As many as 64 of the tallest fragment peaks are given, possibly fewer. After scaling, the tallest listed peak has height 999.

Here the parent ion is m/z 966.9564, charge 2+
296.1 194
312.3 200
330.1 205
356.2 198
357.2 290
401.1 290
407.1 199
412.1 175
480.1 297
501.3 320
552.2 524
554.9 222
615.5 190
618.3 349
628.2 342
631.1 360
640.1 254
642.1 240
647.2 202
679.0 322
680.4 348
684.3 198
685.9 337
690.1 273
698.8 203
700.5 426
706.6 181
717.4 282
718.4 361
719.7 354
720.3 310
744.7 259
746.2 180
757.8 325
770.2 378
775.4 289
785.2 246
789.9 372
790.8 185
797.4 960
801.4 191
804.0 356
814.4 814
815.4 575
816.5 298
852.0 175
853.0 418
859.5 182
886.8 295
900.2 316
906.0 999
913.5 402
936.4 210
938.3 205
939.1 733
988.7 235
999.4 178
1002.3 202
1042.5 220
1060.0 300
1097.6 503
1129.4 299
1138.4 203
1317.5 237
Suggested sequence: ADVDSQTSSEVPVDENLK, strong
Mods: none
Precursor error: +1.2 ppm
Share of listed intensity explained: 18%
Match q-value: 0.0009
Protein: Tetratricopeptide TPR_2 (Tery_3314, Q10ZA6)
Taxon: Trichodesmium erythraeum
Termini: one end was not made by the enzyme
Stretches of unproven order: A1-D4, S5-Q6, T7-S8, P12-V13, D14-K18
Annotation: 356.2 = y3-H2O; 357.2 = y3-NH3; 401.1 = b4; 618.3 = y5; 717.4 = y6 or b7; 814.4 = y7; 913.5 = y8; 1002.3 = b10-H2O; 1042.5 = y9; 1129.4 = y10; 1317.5 = y12

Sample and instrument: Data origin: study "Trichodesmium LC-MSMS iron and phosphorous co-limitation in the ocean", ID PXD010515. organism=Trichodesmium erythraeum IMS101. Conditions of this sample: strain: IMS101. Digestion was done with trypsin. The instrument used was Orbitrap Fusion. Fragments were measured at unit resolution, so match them within 0.5 m/z.